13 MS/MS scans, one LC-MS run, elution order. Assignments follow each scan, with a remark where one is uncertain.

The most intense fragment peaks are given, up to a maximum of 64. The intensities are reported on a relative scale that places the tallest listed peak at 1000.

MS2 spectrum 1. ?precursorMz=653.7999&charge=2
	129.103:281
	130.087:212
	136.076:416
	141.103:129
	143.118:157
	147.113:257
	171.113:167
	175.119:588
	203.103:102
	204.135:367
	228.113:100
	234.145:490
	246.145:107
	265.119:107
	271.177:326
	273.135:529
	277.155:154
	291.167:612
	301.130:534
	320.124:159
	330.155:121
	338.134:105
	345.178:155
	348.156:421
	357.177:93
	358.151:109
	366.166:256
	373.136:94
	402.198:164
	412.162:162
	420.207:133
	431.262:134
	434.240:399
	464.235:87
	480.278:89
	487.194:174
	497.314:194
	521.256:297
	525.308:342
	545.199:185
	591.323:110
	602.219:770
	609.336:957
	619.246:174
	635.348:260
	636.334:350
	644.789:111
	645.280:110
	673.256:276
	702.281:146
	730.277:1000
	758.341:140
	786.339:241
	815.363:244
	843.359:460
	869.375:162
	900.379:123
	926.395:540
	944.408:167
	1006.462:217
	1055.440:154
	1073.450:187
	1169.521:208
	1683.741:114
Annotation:
301.130 b2
273.135 a2
234.145 y2
136.076 imm Y
521.256 y4
129.103 y1-H2O
673.256 b5
147.113 y1
786.339 b6
1006.462 y8
130.087 y1-NH3
1169.521 y9
1073.450 b8
545.199 b4
402.198 y3-H2O
869.375 b7-H2O
412.162 b3-H2O
1055.440 b8-H2O
758.341 a6
420.207 y3
644.789 precursor-H2O++
645.280 precursor-NH3++
373.136 internal EDQ
357.177 internal DQL
Match: HYEDQLTE(cam)SK
Posterior probability: 55%
Next best: HYE(cam)DQLTESK (confidence 15%)

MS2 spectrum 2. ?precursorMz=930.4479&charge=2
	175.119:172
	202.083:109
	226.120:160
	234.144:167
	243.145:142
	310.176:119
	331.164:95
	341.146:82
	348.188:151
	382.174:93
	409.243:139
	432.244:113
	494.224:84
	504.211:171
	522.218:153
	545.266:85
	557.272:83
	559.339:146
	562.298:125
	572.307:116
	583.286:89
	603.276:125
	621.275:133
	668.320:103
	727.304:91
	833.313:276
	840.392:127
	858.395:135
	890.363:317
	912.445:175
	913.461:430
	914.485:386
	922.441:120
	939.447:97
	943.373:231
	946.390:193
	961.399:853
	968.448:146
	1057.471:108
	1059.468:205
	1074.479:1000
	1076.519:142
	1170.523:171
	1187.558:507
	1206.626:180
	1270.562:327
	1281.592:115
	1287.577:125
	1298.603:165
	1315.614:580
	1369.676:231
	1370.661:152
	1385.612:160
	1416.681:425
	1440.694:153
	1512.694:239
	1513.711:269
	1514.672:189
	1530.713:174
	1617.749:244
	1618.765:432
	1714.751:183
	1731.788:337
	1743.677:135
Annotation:
1074.479 y10
961.399 y9
1315.614 y12
1187.558 y11
1618.765 y15 isotope
1416.681 y13
1731.788 y16
890.363 y8
1513.711 y14-NH3
1617.749 y15
1512.694 b14
943.373 y9-H2O
1714.751 y16-NH3
1530.713 y14
1170.523 y11-NH3
234.144 y2
1298.603 y12-NH3
226.120 b2-NH3
348.188 y3
243.145 b2
202.083 internal NS
1057.471 y10-NH3
331.164 y3-NH3
545.266 b5
Match: KNSNTQIIAGGQYDNSK and a sodium ion in place of a proton (+21.982 Da), position not fixed by the fragments
Posterior probability: 90%

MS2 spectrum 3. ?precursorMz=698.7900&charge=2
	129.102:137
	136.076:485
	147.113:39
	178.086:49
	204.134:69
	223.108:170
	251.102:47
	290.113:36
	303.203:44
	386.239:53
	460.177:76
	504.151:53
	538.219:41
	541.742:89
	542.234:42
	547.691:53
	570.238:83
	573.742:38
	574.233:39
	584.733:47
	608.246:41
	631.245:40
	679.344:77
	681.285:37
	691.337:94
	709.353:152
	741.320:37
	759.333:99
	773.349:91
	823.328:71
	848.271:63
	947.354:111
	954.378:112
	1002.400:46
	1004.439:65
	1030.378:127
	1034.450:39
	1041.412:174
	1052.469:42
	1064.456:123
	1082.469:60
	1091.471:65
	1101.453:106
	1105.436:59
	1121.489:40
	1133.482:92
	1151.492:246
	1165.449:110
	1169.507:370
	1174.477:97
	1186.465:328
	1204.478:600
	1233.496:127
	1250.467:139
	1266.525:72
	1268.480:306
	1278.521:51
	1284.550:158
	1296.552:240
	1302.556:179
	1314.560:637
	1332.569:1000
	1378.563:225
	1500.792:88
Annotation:
136.076 imm Y
1169.507 y13-CH4SO
1186.465 b13-CH4SO
223.108 a2
1250.467 b13
129.102 y1-H2O
1030.378 b11-CH4SO
1233.496 y13
541.742 y12-CH4SO++
204.134 y2
848.271 b9
386.239 y4-CH4SO
251.102 b2
303.203 y3
608.246 y13-H2O++
147.113 y1
573.742 y12++
290.113 b3-H2O
Match: YSGGGSDSVVM(ox)VGK + a calcium ion in place of two protons (+37.947 Da) (site open)
Posterior probability: 75%

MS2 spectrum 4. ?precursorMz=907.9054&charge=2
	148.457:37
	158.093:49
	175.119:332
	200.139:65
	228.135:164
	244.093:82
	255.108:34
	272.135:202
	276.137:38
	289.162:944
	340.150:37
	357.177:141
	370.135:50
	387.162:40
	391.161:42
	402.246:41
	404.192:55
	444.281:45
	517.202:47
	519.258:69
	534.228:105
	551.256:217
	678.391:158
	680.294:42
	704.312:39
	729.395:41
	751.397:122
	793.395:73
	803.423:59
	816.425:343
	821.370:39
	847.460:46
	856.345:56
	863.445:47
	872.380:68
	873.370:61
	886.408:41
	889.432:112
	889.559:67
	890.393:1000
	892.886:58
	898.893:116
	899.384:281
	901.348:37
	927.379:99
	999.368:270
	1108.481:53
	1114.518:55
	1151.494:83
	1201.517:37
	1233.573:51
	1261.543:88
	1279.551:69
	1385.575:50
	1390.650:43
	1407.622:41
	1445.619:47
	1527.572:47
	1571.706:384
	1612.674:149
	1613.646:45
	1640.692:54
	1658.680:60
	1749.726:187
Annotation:
1571.706 y14
816.425 y8
175.119 y1
899.384 precursor-NH3++
999.368 b8
228.135 internal GGL
898.893 precursor-H2O++
1151.494 y11-NH3
244.093 b2
1279.551 y12-NH3
404.192 internal FQQ
1640.692 b15
158.093 y1-NH3
391.161 b3
729.395 y7
1407.622 y13-NH3
402.246 y4
704.312 y13-NH3++
Match: NEFQQSQDSAQQGGLR with a sodium ion in place of a proton (+21.982 Da); the site is not settled
Posterior probability: 40%

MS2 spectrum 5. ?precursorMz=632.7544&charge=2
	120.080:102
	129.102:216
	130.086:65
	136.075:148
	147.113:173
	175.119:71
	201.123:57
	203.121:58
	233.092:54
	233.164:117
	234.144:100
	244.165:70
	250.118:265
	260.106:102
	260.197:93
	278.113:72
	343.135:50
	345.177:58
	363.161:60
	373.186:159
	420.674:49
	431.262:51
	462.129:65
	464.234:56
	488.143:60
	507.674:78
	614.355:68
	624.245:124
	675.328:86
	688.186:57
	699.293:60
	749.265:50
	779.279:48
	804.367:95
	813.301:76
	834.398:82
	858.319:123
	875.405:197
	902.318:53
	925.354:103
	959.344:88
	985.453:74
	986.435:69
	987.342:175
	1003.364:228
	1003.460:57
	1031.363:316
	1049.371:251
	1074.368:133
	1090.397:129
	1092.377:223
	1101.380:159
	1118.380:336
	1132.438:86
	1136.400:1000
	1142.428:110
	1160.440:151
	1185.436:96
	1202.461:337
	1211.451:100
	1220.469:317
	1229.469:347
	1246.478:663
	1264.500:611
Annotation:
1264.500 precursor
1031.363 b8
250.118 a2
1003.364 a8
129.102 y1-H2O
147.113 y1
136.075 imm Y
624.245 precursor-NH3++
260.106 b2-H2O
234.144 y2
1132.438 y9-H2O
278.113 b2
130.086 y1-NH3
345.177 y3-H2O
688.186 b5
464.234 y4
902.318 b7
Match: NYEDQLTESK and a calcium ion in place of two protons (+37.947 Da), position not fixed by the fragments
Posterior probability: 75%

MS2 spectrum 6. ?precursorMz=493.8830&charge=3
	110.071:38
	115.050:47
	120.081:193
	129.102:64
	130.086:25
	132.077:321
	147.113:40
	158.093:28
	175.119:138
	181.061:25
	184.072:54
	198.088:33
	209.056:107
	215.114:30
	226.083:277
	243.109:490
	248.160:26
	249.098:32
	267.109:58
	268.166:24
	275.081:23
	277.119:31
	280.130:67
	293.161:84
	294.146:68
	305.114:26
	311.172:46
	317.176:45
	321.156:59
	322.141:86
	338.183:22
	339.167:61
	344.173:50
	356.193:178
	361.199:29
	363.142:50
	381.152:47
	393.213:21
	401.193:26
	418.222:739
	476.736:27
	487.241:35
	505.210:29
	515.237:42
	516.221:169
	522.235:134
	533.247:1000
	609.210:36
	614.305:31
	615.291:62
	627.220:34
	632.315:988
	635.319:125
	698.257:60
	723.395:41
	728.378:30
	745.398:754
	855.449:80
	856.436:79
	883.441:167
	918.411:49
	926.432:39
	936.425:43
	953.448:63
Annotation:
120.081 imm F
522.235 y4
635.319 y5
129.102 y1-H2O
698.257 b6
267.109 b2
363.142 b3-H2O
381.152 b3
147.113 y1
110.071 imm H
609.210 b5-H2O
627.220 b5
249.098 b2-H2O
505.210 y4-NH3
248.160 y2
130.086 y1-NH3
Match: EHNMN(deam)AFLC(cam)NTK
Posterior probability: 90%
Explained intensity: 13%

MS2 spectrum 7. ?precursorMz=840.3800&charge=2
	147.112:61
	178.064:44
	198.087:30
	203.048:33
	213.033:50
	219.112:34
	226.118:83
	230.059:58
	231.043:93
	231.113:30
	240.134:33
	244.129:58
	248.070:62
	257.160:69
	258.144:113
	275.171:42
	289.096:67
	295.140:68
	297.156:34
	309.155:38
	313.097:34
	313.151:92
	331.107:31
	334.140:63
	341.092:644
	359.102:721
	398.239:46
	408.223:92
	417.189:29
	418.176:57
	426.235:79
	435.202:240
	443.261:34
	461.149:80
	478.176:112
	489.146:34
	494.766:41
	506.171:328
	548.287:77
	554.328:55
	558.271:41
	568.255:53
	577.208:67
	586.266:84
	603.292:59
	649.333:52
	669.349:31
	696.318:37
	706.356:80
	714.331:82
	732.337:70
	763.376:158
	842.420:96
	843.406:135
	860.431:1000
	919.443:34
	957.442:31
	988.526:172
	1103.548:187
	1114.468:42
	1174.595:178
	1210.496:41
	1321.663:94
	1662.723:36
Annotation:
860.431 y8
359.102 b3
341.092 b3-H2O
506.171 b4
435.202 y3
1103.548 y10
1174.595 y11
988.526 y9
763.376 y7
843.406 y8-NH3
258.144 y2-NH3
478.176 a4
842.420 y8-H2O
1321.663 y12
231.043 b2
313.151 internal PGGT
586.266 internal PGGTLC(cam)
706.356 y6
426.235 internal PGGTL
548.287 y4
257.160 y2-H2O
289.096 internal C(cam)Q
577.208 b5
334.140 internal FAD
147.112 y1
244.129 internal DK
418.176 y3-NH3
649.333 y5
213.033 b2-H2O
275.171 y2
1114.468 b11-H2O
494.766 y9++
489.146 b4-NH3
219.112 internal FA
203.048 a2
331.107 a3
417.189 y3-H2O
Match: C(pyrocam)SQFADKPGGTLC(cam)QK
Posterior probability: 75%

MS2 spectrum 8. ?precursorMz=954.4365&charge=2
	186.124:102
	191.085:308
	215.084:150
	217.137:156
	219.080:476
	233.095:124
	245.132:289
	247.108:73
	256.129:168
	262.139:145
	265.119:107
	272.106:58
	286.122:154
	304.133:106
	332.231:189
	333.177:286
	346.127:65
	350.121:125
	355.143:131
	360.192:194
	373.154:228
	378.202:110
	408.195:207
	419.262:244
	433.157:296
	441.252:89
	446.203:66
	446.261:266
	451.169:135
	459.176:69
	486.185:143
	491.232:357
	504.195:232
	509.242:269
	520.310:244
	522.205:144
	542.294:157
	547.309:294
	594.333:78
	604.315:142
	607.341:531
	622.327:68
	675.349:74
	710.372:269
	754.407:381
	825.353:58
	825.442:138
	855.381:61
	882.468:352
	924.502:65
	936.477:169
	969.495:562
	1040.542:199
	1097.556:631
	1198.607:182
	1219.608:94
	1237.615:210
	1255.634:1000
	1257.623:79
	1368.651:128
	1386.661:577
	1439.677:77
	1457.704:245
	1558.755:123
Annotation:
1386.661 y14
219.080 b2
191.085 a2
433.157 b4-H2O
1457.704 y15
504.195 b5-H2O
936.477 y9-NH3
286.122 internal MTA-H2O
522.205 b5
451.169 b4
1368.651 y14-H2O
350.121 b3
1558.755 y16
304.133 internal MTA
Match: SMMTAM(ox)GTGASGAFSTNK(me)K
Posterior probability: 30%

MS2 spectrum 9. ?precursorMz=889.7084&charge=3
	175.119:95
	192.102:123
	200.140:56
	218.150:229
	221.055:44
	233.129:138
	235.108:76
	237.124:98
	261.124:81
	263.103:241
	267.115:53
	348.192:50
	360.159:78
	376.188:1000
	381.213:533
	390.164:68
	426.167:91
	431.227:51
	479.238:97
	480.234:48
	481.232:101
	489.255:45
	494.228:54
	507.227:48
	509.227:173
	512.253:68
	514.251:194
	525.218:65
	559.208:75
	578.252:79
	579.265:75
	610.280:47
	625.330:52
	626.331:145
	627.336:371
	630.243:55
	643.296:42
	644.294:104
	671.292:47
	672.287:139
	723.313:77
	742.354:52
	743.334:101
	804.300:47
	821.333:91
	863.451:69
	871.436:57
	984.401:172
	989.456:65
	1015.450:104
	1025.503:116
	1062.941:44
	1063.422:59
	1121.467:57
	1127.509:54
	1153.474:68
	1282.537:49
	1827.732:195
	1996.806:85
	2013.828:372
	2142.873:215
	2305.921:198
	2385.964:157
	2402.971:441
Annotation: nothing assigned
Match: unknown

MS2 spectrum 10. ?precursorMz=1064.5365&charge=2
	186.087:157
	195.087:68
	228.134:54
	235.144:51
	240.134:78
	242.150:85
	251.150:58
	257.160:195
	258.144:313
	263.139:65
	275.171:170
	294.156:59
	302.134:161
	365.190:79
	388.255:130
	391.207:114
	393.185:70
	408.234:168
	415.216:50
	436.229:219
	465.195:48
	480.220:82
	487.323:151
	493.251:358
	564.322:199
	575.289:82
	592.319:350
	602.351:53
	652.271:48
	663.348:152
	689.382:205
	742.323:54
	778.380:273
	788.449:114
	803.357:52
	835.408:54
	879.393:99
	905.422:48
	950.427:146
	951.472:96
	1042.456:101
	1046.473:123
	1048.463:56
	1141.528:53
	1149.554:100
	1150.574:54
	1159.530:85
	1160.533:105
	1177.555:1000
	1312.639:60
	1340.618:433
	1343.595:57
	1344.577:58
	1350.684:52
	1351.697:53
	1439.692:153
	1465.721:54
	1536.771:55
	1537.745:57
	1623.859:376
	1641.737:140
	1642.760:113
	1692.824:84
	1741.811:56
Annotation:
1177.555 b12
1340.618 b13
493.251 b5
592.319 b6
258.144 y2-NH3
778.380 b8
436.229 b4
689.382 y6
564.322 a6
257.160 y2-H2O
275.171 y2
408.234 a4
302.134 internal VSD
186.087 b2
1439.692 b14
663.348 b7
487.323 y4
950.427 b10
1641.737 b16
388.255 y3
1046.473 b11-H2O
788.449 y7
1160.533 b12-NH3
1149.554 a12
242.150 internal IQ
1692.824 y16
575.289 b6-NH3
365.190 internal NLH
195.087 internal HG
263.139 internal YV
294.156 internal HGV
251.150 internal LH
1536.771 y14
835.408 b9
1465.721 y13
228.134 internal NL
602.351 y5
1351.697 y12 isotope
1350.684 y12
235.144 internal YV-CO
415.216 internal SDVI
465.195 internal YVSD
Match: ANLHGVAN(deam)GDNLYVSDVIQK
Posterior probability: 99%
Explained intensity: 78%

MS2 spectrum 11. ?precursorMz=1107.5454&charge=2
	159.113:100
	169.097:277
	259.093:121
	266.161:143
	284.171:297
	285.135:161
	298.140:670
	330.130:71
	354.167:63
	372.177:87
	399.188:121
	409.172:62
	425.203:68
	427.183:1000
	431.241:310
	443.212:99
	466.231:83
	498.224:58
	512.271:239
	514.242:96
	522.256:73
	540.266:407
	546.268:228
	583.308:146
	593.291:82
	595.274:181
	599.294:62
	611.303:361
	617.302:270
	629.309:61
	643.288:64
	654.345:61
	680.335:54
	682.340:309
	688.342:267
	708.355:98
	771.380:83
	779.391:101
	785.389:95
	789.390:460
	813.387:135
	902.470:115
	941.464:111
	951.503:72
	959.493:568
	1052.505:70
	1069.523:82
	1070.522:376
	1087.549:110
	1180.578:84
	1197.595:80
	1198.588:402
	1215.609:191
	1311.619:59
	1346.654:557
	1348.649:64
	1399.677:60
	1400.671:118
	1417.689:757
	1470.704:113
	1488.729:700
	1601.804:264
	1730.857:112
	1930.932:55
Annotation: nothing assigned
Match: no peptide assigned

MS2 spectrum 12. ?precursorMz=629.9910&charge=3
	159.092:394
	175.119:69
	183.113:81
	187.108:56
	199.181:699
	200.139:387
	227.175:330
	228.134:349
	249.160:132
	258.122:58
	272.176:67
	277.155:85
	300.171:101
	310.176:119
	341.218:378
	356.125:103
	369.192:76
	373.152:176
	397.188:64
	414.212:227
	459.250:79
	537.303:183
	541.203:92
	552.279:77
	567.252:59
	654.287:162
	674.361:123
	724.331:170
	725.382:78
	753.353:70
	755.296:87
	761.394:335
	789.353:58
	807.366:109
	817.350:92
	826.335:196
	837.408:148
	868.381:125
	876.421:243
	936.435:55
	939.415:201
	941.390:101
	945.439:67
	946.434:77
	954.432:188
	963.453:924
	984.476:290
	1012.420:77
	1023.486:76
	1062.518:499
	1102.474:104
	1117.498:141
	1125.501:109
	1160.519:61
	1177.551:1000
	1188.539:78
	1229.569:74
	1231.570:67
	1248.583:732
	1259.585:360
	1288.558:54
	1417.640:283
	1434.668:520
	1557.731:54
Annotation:
1177.551 y10
963.453 y8
1248.583 y11
199.181 a2
1434.668 y12
1062.518 y9
159.092 imm W
200.139 internal LN-CO
341.218 b3
228.134 internal LN
761.394 y6
227.175 b2
1417.640 y12-NH3
876.421 y7
414.212 internal NLW
537.303 y4
373.152 internal WAD
249.160 internal LY-CO
674.361 y5
310.176 y2
300.171 internal LW
277.155 internal LY
946.434 y8-NH3
945.439 y8-H2O
1231.570 y11-NH3
272.176 internal LW-CO
1160.519 y10-NH3
258.122 internal WA
187.108 internal VS
Match: LLNLWADVSDSHNLYK
Posterior probability: 75%

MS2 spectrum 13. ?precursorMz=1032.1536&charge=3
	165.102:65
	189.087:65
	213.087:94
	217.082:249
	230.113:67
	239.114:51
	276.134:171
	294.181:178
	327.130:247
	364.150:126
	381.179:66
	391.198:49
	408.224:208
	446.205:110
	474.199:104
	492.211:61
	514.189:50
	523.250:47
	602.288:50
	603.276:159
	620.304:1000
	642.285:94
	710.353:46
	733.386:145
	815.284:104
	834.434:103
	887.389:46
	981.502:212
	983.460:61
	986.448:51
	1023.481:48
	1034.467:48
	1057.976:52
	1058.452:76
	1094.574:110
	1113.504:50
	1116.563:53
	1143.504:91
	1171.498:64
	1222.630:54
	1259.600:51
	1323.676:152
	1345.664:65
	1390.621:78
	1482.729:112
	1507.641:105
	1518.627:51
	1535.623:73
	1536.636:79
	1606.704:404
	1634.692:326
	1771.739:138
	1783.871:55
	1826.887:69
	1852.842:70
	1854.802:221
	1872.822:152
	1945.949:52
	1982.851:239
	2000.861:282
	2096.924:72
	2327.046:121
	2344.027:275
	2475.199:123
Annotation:
620.304 y5
1606.704 a15
1634.692 b15
2000.861 b18
2344.027 b21-H2O
217.082 b2
327.130 internal PDN
1982.851 b18-H2O
1854.802 b17-H2O
981.502 y8
408.224 y3
294.181 y2
276.134 internal FQ
603.276 y5-NH3
733.386 y6
1771.739 b16
364.150 b3
474.199 b4-H2O
815.284 b7
834.434 y7
213.087 internal PD
1536.636 b14 isotope
1535.623 b14
2096.924 b19-NH3
230.113 internal TQ
189.087 a2
492.211 b4
239.114 internal HT
602.288 y5-H2O
391.198 y3-NH3
523.250 y4
Match: TDFQEGDAATLYNSVHTQIFTLPDNFK plus a sodium ion in place of a proton (+21.982 Da), site not determined
Posterior probability: 90%

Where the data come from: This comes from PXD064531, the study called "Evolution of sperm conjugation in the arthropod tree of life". Sample details: organism: Cuerna striata; material: spermatostyles (pooled from several males); extract: SDS-PAGE gel slice, in-gel tryptic digest; fraction: gel slice 3. Digest: trypsin. The instrument was Orbitrap Fusion Lumos.